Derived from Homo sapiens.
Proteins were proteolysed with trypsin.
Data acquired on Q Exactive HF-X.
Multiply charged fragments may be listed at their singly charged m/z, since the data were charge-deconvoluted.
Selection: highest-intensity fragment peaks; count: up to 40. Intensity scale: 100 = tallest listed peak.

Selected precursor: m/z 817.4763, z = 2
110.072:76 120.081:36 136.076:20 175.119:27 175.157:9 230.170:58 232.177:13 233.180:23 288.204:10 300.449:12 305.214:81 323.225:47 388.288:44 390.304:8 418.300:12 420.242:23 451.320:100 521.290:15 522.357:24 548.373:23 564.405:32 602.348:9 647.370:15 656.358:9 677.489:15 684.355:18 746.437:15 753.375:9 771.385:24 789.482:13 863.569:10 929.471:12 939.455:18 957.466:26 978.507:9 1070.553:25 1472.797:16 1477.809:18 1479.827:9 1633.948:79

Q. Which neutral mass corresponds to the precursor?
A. Take the m/z, subtract 1.00728, multiply what remains by 2, and you get 1632.938 Da.

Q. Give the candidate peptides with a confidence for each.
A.
- [TMTpro]-DTYSWLLK[TMTpro] | confident, 99%

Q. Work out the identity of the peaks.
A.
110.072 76 none
120.081 36 none
136.076 20 immonium Y
175.119 27 none
175.157 9 none
230.170 58 none
232.177 13 none
233.180 23 none
288.204 10 none
300.449 12 none
305.214 81 whole tag
323.225 47 none
388.288 44 none
390.304 8 none
418.300 12 none
420.242 23 b1
451.320 100 y1
521.290 15 b2
522.357 24 none
548.373 23 none
564.405 32 y2
602.348 9 none
647.370 15 none
656.358 9 a3
677.489 15 y3
684.355 18 b3
746.437 15 none
753.375 9 b4-H2O
771.385 24 b4
789.482 13 none
863.569 10 y4
929.471 12 a5
939.455 18 b5-H2O
957.466 26 b5
978.507 9 none
1070.553 25 b6
1472.797 16 none
1477.809 18 none
1479.827 9 none
1633.948 79 p

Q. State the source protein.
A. Interferon-induced GTP-binding protein Mx1 (MX1, P20591), residues 624 to 631.

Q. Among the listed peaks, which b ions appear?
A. b1, b2, b3, b4, b5 and b6.

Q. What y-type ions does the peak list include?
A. y1, y2, y3 and y4.